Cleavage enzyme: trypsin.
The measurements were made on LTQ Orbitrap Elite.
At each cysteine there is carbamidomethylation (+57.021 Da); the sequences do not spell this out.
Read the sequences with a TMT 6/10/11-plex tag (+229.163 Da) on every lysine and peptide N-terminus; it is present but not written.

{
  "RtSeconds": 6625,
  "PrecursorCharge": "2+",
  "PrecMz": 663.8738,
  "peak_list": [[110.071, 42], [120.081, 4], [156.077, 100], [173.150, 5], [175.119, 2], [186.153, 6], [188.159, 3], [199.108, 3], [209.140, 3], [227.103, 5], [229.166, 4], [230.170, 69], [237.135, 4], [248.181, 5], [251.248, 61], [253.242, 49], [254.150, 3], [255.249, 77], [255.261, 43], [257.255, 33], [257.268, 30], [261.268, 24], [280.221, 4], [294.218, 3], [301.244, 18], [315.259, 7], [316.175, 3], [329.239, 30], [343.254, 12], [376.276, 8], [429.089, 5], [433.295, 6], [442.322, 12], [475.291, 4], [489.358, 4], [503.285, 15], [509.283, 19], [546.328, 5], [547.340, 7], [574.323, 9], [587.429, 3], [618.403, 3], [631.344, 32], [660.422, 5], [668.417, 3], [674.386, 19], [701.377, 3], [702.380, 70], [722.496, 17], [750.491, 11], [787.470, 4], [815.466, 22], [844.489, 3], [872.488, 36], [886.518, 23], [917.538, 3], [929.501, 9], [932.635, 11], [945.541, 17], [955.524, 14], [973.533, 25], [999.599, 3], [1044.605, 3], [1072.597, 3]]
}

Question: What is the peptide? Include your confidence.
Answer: LCAGALGTVVH
Estimated confidence: 99%

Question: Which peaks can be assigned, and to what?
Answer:
156.077	y1
702.380	b5
230.170	cleaved tag
110.071	imm(H)
872.488	b7
631.344	b4
973.533	b8
815.466	b6
674.386	a5
945.541	a8
503.285	b2
955.524	b8-H2O
343.254	b1
574.323	b3
315.259	a1
546.328	a3
237.135	y2-H2O
475.291	a2
787.470	a6
1072.597	b9
844.489	a7
1044.605	a9

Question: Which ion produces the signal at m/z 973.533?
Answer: The m/z 973.533 peak is b8, meaning the first 8 residues (LCAGALGT), charge 1+.